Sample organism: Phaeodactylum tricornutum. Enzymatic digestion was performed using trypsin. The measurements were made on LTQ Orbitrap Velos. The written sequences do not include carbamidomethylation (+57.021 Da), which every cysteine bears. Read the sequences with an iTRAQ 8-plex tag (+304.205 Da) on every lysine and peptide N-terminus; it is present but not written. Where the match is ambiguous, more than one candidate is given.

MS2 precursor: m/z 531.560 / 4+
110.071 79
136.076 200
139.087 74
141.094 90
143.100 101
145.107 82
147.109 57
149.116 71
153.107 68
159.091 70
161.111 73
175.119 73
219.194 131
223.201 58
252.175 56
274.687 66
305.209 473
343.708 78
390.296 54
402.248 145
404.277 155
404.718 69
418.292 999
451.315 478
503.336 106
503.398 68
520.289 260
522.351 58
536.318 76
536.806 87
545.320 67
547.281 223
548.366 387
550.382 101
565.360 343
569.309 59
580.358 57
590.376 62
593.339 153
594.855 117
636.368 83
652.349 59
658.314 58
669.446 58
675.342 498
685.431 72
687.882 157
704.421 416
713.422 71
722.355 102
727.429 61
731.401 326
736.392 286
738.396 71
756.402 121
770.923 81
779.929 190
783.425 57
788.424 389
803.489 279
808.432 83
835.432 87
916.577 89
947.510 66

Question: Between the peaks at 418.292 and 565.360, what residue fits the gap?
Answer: A difference of 147.068 is observed; it matches phenylalanine (F), residue mass 147.068.

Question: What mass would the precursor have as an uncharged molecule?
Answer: It is 2122.211 Da, since (m/z − 1.00728) × 4 gives that value.

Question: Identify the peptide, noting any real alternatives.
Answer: IFPSGEVQYLHPK
Reliability: secure

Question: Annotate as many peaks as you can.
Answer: 110.07 (imm H), 136.08 (imm Y), 274.69 (y2 2+), 305.21 (intact tag), 390.30 (a1), 418.29 (b1), 451.32 (y1), 520.29 (y11 3+), 536.81 (y6-NH3 2+), 545.32 (y6 2+), 548.37 (y2), 565.36 (b2), 569.31 (y12 3+), 594.86 (y7 2+), 685.43 (y3), 687.88 (y9 2+), 731.40 (y10 2+), 770.92 (y11-H2O 2+), 779.93 (y11 2+), 788.42 (b11 2+)

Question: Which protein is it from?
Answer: Photosystem I reaction center subunit II (psaD, A0A6B9XSC4), residues 86 to 98.

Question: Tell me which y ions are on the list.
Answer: y1, y2, y3, y6, y7, y9, y10, y11 and y12.

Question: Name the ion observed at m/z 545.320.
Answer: The identity of the m/z 545.320 peak is y6 2+: the last 6 residues (QYLHPK), charge 2+.

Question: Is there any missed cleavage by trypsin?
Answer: Count: 0.